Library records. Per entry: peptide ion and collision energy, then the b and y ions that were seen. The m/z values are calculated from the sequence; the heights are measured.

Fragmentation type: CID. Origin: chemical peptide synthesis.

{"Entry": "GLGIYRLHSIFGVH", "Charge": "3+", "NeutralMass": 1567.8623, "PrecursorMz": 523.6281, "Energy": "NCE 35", "mz": [156.08,171.11,228.13,255.15,286.66,312.17,330.18,330.70,341.22,387.24,398.71,455.25,455.77,459.24,499.28,533.30,555.82,572.32,614.83,629.36,657.87,659.35,660.38,671.37,699.89,707.40,756.43,773.47,796.41,909.49,910.53,997.56,1065.60,1228.66,1314.73], "intensity": [5,6,5,1,1,2,1,1,3,1,3,1,27,10,12,4,4,7,45,4,16,24,9,15,100,23,1,3,1,1,2,1,1,1,1], "assignment": ["y1","b2","b3","y2","y5(2+)","y3","y6(2+)","b6(2+)","b4","b7(2+)","y7(2+)","y8(2+)","b8(2+)","y4","b9(2+)","y9(2+)","b10(2+)","y5","y10(2+)","b11(2+)","b12(2+)","y6","b6","y11(2+)","y12(2+)","b13(2+)","y13(2+)","b7","y7","y8","b8","b9","y9","y10","b12"]}

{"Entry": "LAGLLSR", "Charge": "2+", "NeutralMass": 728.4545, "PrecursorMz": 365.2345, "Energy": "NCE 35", "mz": [175.12,185.13,242.15,262.15,273.17,308.69,355.23,375.24,468.32,488.32,545.34,555.35,616.38], "intensity": [1,31,5,8,1,1,13,31,5,3,100,1,12], "assignment": ["y1","b2","b3","y2","y5(2+)","y6(2+)","b4","y3","b5","y4","y5","b6","y6"]}

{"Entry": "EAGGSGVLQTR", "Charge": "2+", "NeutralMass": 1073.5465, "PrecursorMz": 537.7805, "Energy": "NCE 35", "mz": [175.12,201.09,258.11,276.17,315.13,337.20,380.72,402.16,404.23,409.23,437.74,459.18,473.26,517.31,558.25,616.38,671.34,673.40,760.43,799.39,817.45,874.47,900.44,945.51], "intensity": [4,3,1,36,1,1,1,3,49,2,13,1,2,100,7,13,4,34,9,3,3,12,1,1], "assignment": ["y1","b2","b3","y2","b4","y6(2+)","y7(2+)","b5","y3","y8(2+)","y9(2+)","b6","y10(2+)","y4","b7","y5","b8","y6","y7","b9","y8","y9","b10","y10"]}

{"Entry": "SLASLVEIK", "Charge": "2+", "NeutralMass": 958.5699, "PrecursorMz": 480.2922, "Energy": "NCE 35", "mz": [147.11,201.12,260.20,272.16,301.20,344.72,359.19,380.23,389.24,436.78,472.28,488.31,571.34,601.39,688.42,700.39,759.46,813.47,872.55], "intensity": [1,27,4,8,1,1,3,3,7,3,4,14,4,8,24,3,100,3,1], "assignment": ["y1","b2","y2","b3","y5(2+)","y6(2+)","b4","y7(2+)","y3","y8(2+)","b5","y4","b6","y5","y6","b7","y7","b8","y8"]}

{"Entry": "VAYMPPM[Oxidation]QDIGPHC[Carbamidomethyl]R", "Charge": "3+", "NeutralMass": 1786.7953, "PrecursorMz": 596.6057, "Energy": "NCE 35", "mz": [171.11,175.12,236.61,285.13,334.18,335.15,370.19,427.70,465.22,472.21,491.73,562.27,565.25,569.26,613.77,626.28,659.32,662.30,727.82,739.37,806.36,809.35,844.87,854.39,934.42,982.45,1049.44,1162.53,1226.54,1323.59], "intensity": [1,1,1,1,10,2,3,1,10,1,2,2,10,4,2,1,1,100,17,1,1,39,8,1,1,1,1,1,1,1], "assignment": ["b2","y1","y3(2+)","y4(2+)","b3","y2","y6(2+)","y7(2+)","b4","y3","y8(2+)","b5","y9(2+)","y4","y10(2+)","y5","b6","y11(2+)","y12(2+)","y6","b7","y13(2+)","y14(2+)","y7","b8","y8","b9","b10","y10","y11"]}

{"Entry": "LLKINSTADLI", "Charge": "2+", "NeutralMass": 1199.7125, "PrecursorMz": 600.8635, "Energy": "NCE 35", "mz": [227.18,245.19,335.22,355.27,360.21,385.74,421.26,431.25,468.35,478.77,532.30,535.32,544.32,582.40,619.33,669.43,733.37,770.48,841.51,846.46,956.54,974.55,1069.63,1087.64], "intensity": [11,13,1,9,6,1,1,4,15,59,10,100,5,43,11,12,10,12,21,24,64,39,29,2], "assignment": ["b2","y2","b6(2+)","b3","y3","b7(2+)","b8(2+)","y4","b4","b9(2+)","y5","b10(2+)","y10(2+)","b5","y6","b6","y7","b7","b8","y8","b9","y9","b10","y10"]}

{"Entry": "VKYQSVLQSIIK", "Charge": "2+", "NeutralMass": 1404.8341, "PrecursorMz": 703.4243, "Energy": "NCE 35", "mz": [228.17,260.20,351.23,353.20,373.28,391.23,444.28,460.31,473.77,508.31,517.29,519.29,573.83,588.37,606.32,630.37,653.89,800.52,818.48,887.56,946.54,1015.61,1033.57,1146.65,1178.68,1259.74,1306.77], "intensity": [12,6,1,1,6,12,1,17,2,3,2,4,1,15,5,1,36,15,8,46,10,35,3,10,100,12,1], "assignment": ["b2","y2","y6(2+)","b6(2+)","y3","b3","y8(2+)","y4","b8(2+)","y9(2+)","b9(2+)","b4","b10(2+)","y5","b5","b11(2+)","y11(2+)","y7","b7","y8","b8","y9","b9","b10","y10","b11","y11"]}

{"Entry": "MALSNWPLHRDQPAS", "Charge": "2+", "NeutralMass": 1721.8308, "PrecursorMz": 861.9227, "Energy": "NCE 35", "mz": [274.14,316.17,402.20,403.20,405.70,462.24,510.76,517.23,517.24,603.80,603.81,660.83,661.33,673.33,703.32,704.34,725.36,760.88,773.88,796.40,800.38,809.40,810.39,913.46,923.47,1020.52,1050.52,1206.60,1206.62,1320.64,1321.65,1407.68,1449.71,1520.76,1591.80], "intensity": [3,2,2,1,1,1,2,2,2,6,6,3,11,28,11,18,60,10,8,6,9,53,21,2,5,100,16,19,19,4,13,3,16,1,1], "assignment": ["y3","b3","y4","b4","y7(2+)","y8(2+)","y9(2+)","y5","b5","y10(2+)","b10(2+)","y11(2+)","b11(2+)","y6","b6","y12(2+)","b12(2+)","y13(2+)","b13(2+)","y14(2+)","b7","b14(2+)","y7","b8","y8","y9","b9","y10","b10","y11","b11","y12","b12","y13","y14"]}

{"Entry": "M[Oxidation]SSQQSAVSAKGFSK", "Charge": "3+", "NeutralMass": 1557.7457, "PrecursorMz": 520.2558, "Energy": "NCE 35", "mz": [147.11,191.11,234.14,235.07,283.67,319.19,322.11,362.70,381.21,412.24,438.23,447.76,450.17,491.27,555.30,561.27,566.33,578.22,619.33,637.37,662.85,663.31,665.26,706.36,706.83,724.40,736.29,823.47,835.36,894.50,922.39,981.54,993.43,1109.59,1121.53,1178.55,1237.65], "intensity": [1,1,2,16,1,2,3,22,1,17,10,19,3,50,32,1,6,4,31,6,100,78,3,43,33,21,6,9,2,3,1,3,1,1,1,1,1], "assignment": ["y1","y3(2+)","y2","b2","y5(2+)","y6(2+)","b3","y7(2+)","y3","y8(2+)","y4","y9(2+)","b4","y10(2+)","y11(2+)","b11(2+)","y5","b5","y12(2+)","y6","y13(2+)","b13(2+)","b6","y14(2+)","b14(2+)","y7","b7","y8","b8","y9","b9","y10","b10","y11","b11","b12","y12"]}

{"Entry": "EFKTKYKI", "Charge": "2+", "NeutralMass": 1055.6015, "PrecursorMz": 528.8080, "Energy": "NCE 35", "mz": [253.63,260.20,276.18,277.12,390.75,399.21,405.21,423.26,463.26,464.29,506.26,551.36,634.36,652.40,780.50,797.42,925.51,927.57], "intensity": [1,7,1,3,15,8,2,8,100,77,8,6,6,21,14,3,4,1], "assignment": ["b4(2+)","y2","y4(2+)","b2","y6(2+)","b6(2+)","b3","y3","b7(2+)","y7(2+)","b4","y4","b5","y5","y6","b6","b7","y7"]}

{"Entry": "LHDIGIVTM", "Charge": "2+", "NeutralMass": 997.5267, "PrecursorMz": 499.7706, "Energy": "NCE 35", "mz": [150.06,240.13,251.11,251.15,325.19,350.17,366.18,374.72,425.25,443.23,463.26,479.26,520.28,536.28,633.36,649.37,748.39,748.44,849.48,885.45], "intensity": [11,1,66,66,1,40,1,2,30,6,4,7,3,1,1,64,100,100,41,1], "assignment": ["y1","b4(2+)","y2","b2","b6(2+)","y3","b3","b7(2+)","b8(2+)","y8(2+)","y4","b4","y5","b5","y6","b6","y7","b7","b8","y8"]}

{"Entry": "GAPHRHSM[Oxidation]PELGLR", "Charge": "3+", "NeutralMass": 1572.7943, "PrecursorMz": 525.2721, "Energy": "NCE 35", "mz": [173.12,175.12,226.12,260.14,288.20,294.18,328.67,342.71,345.22,363.18,416.22,445.71,458.31,459.74,494.23,519.28,528.27,558.75,587.35,606.32,615.30,643.81,656.34,674.85,684.40,700.35,723.38,743.37,831.44,890.40,918.47,1055.53], "intensity": [1,4,1,1,1,1,7,26,8,8,4,56,27,11,2,26,4,17,5,44,5,13,16,61,100,17,96,2,7,4,5,1], "assignment": ["y3(2+)","y1","b3","b5(2+)","y2","y5(2+)","b6(2+)","y6(2+)","y3","b4","y7(2+)","b8(2+)","y4","y8(2+)","b9(2+)","b5","y9(2+)","b10(2+)","y5","y10(2+)","b11(2+)","b12(2+)","b6","y11(2+)","y6","b13(2+)","y12(2+)","b7","y7","b8","y8","y9"]}

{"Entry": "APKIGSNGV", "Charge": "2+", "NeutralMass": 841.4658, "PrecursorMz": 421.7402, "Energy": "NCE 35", "mz": [118.09,169.10,175.11,234.15,277.67,289.15,297.19,334.69,337.70,363.20,376.18,386.22,410.28,433.20,467.30,546.29,554.33,668.37,674.38,725.39,771.44], "intensity": [1,6,5,1,1,1,7,2,1,6,1,100,8,3,4,10,3,8,25,9,5], "assignment": ["y1","b2","y2","b5(2+)","b6(2+)","y3","b3","b7(2+)","y7(2+)","b8(2+)","y4","y8(2+)","b4","y5","b5","y6","b6","b7","y7","b8","y8"]}